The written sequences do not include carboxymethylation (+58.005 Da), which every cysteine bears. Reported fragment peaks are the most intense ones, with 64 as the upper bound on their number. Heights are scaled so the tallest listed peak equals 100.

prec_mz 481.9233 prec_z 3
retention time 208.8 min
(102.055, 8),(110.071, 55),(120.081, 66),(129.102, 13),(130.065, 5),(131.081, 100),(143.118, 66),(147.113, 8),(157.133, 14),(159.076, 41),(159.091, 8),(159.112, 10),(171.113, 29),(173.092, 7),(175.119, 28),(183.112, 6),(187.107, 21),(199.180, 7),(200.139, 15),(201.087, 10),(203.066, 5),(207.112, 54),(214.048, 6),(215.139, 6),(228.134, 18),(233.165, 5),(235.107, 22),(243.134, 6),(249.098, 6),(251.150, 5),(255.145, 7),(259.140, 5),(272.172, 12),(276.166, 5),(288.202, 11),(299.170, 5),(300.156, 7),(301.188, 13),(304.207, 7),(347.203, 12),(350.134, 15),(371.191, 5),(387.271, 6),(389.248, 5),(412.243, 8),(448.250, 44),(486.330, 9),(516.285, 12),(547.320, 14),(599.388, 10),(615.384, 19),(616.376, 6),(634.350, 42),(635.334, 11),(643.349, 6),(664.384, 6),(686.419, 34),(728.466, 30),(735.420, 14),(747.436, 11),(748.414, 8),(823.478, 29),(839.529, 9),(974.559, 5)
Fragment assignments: 175.119 -> y1 | 272.172 -> y2 | 599.388 -> y5 | 686.419 -> y6 | 823.478 -> y7 | 412.243 -> y7^2 | 643.349 -> y11^2 | 159.076 -> b2 | 255.145 -> y2-NH3 | 634.350 -> y11-H2O^2 | 131.081 -> a2 | 203.066 -> int. SD | 215.139 -> int. LT | 251.150 -> int. LH | 350.134 -> int. SDF | 110.071 -> immonium H | 120.081 -> immonium F
Proposed peptide: SASDFLHSLTLPR [high]
Elemental formula: C64H102N18O20
Theoretical neutral mass: 1442.7518 Da
Mass error: -2.6 ppm
Bond coverage: 6 of 12
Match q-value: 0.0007
Precursor neutral mass: 1442.748 Da
Specificity: one end was not made by the enzyme
Residues whose order the peaks leave open: S1-A2, S3-L6, L9-L11

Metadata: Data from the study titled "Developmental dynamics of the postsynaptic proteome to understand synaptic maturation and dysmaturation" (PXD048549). The study covers Callithrix jacchus and Mus musculus. Recorded for this sample: health: normal; time: adult; extract: postsynaptic density fraction. The digesting enzyme was trypsin. MS2 spectra: HCD, acquired on Q Exactive HF-X.